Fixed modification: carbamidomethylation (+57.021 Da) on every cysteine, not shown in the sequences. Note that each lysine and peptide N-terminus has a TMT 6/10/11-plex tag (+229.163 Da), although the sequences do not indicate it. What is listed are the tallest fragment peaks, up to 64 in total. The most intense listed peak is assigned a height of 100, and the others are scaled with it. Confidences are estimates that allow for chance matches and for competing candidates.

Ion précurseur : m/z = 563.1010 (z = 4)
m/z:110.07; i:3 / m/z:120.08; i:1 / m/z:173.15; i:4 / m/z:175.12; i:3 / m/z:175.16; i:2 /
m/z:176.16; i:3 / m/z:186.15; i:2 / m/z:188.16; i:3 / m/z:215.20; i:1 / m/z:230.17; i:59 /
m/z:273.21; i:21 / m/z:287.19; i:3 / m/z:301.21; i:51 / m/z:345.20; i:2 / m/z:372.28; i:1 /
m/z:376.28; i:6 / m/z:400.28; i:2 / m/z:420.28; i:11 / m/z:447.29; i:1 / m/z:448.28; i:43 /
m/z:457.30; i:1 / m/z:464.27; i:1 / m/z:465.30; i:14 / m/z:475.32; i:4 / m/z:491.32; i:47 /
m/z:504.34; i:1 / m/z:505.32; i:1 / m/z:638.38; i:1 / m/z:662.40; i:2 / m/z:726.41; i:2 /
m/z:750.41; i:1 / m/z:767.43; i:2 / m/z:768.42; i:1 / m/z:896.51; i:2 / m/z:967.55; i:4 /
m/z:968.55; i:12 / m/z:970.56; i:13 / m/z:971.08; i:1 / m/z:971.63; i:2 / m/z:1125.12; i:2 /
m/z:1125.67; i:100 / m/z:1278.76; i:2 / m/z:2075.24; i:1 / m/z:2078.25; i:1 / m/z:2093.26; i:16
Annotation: whole tag = 230.17; b1 = 287.19; y1 = 376.28; y2 = 504.34; y4 = 662.40; b5 = 971.63; y7 = 1278.76
Plausible peptides:
* GKLVDCKVSAQK - fairly confident, 90%
Formula: C88[13C]16H181N21[15N]4O26S
Calculated monoisotopic mass: 2248.3748 Da
Bonds covered: 5 of 11
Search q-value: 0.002
Taxon: Homo sapiens
Precursor neutral mass: 2248.375 Da

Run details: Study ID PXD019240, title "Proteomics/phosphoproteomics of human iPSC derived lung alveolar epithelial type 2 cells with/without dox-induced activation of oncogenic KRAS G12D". The sample was sourced from Homo sapiens. Experimental condition: strain: iPSC line with NKX2-1 GFP and SFTPC tdTomato reporters; material: iPSC-derived alveolar epithelial type 2 cells; genotype: doxycycline-inducible KRAS G12D in AAVS1; extract: whole proteome; tmt mix: doxycycline vs vehicle. enzyme=trypsin. Instrument = Q Exactive HF-X. The peak lists were processed by MaxQuant, which moves fragments of known charge to their 1+ m/z.